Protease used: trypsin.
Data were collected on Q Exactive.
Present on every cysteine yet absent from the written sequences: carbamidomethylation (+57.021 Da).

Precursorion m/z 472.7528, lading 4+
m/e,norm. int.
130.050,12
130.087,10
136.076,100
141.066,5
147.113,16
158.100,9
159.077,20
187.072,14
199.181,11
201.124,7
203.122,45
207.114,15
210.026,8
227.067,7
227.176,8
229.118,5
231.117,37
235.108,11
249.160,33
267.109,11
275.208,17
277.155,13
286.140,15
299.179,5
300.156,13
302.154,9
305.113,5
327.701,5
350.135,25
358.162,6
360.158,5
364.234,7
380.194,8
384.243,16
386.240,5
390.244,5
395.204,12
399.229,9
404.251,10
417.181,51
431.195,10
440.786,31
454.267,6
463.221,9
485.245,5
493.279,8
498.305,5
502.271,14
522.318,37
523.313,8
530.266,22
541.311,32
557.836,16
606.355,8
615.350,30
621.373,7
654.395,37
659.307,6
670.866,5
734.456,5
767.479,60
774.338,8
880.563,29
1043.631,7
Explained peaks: 130.09 (y1-NH3) | 136.08 (Imm-Y) | 147.11 (y1) | 159.08 (AD-CO internal) | 187.07 (AD internal) | 199.18 (IL-CO internal) | 201.12 (DL-CO internal) | 203.12 (a2) | 207.11 (AY-CO internal) | 227.18 (IL internal) | 229.12 (DL internal) | 231.12 (b2) | 235.11 (AY internal) | 249.16 (YI-CO internal) | 267.11 (HE internal) | 275.21 (y2) | 277.16 (YI internal) | 286.14 (VAD internal) | 300.16 (ADL internal) | 302.15 (b3) | 327.70 (y5(2+)) | 350.14 (DAY internal) | 358.16 (DLE internal) | 364.23 (LLH internal) | 380.19 (LHE internal) | 384.24 (y6(2+)) | 386.24 (y3-H2O) | 395.20 (HEK internal) | 404.25 (y3) | 417.18 (b4) | 440.79 (y7(2+)) | 463.22 (DAYI internal) | 493.28 (LLHE internal) | 502.27 (a5) | 522.32 (y8(2+)) | 530.27 (b5) | 541.31 (y4) | 557.84 (y9(2+)) | 615.35 (y10(2+)) | 654.40 (y5) | 659.31 (b6) | 670.87 (y11-H2O(2+)) | 767.48 (y6) | 774.34 (b7) | 880.56 (y7) | 1043.63 (y8)
Likeliest peptide: MVADLEDAYILLHEKK
P(correct): 99%
Also possible: none
Formula: C85H138N20O26S | Calculated mass: 1886.9812 Da | Precursor mass error: +0.5 ppm | Backbone bonds with an ion: 14 of 15 | Stretches of unproven order: M1-V2